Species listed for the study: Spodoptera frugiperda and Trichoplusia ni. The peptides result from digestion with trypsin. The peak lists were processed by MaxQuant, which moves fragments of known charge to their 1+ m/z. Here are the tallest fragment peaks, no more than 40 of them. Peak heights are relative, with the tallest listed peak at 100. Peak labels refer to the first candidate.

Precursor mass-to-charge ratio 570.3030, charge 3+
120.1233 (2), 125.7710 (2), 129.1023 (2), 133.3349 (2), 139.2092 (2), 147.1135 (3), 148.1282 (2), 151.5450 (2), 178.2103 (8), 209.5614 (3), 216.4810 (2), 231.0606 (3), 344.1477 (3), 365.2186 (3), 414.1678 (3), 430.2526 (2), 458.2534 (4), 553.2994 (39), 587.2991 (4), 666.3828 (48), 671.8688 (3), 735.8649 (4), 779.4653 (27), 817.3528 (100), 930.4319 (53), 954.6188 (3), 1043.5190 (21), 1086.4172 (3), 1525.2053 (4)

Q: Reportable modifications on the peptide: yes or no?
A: Yep: deamidation on N6.

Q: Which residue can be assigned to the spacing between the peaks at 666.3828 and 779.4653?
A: Gap: 113.0825 | Match: leucine or isoleucine (L/I) | Residue mass: 113.0841

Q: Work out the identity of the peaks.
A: 147.1135 (y1 +K) | 365.2186 (y3 +FA) | 553.2994 (y5 +ST) | 666.3828 (y6 +L) | 779.4653 (y7 +L) | 458.2534 (b4) | 587.2991 (b5 +E) | 817.3528 (b7 +N(deam)D) | 930.4319 (b8 +L) | 1043.5190 (b9 +L) | 129.1023 (y1-H2O) | 231.0606 (internal N(deam)D) | 344.1477 (internal N(deam)DL)

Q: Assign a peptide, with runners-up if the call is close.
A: RGMLEN(deam)DLLLSTFAK (fairly high)

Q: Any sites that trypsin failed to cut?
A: The chain stayed uncut after R1, which makes 1.

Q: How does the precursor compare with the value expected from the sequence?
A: Error +0.4 ppm vs. calculated m/z 570.3028.

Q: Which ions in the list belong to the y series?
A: y1, y3, y5, y6 and y7.